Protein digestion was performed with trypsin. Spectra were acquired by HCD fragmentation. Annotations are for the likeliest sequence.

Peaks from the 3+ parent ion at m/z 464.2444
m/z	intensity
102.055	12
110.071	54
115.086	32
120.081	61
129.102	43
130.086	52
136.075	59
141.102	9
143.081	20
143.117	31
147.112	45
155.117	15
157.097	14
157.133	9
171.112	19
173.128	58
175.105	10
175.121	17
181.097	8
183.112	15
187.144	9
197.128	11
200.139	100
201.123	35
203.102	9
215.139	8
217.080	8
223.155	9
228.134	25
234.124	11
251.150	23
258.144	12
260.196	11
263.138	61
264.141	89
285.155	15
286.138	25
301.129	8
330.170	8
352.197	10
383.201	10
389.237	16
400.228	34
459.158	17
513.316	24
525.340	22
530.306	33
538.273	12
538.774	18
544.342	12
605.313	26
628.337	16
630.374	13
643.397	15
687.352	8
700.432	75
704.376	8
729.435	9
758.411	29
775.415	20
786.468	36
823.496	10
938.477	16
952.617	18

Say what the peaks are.
147.112 (y1) | 389.237 (y3) | 605.313 (y5) | 704.376 (y6) | 775.415 (y7) | 938.477 (y8) | 538.273 (y9²⁺) | 203.102 (b2) | 687.352 (b6) | 129.102 (y1-H2O) | 130.086 (y1-NH3) | 258.144 (y2-H2O) | 175.105 (a2) | 352.197 (internal TLH) | 102.055 (immonium E) | 110.071 (immonium H) | 136.075 (immonium Y)

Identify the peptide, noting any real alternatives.
TTLHYAVSELEK, very strong

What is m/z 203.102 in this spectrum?
That peak, m/z 203.102, is b2: the first 2 residues (TT), charge 1+.

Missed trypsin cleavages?
No missed cleavages.

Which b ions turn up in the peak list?
b2 and b6.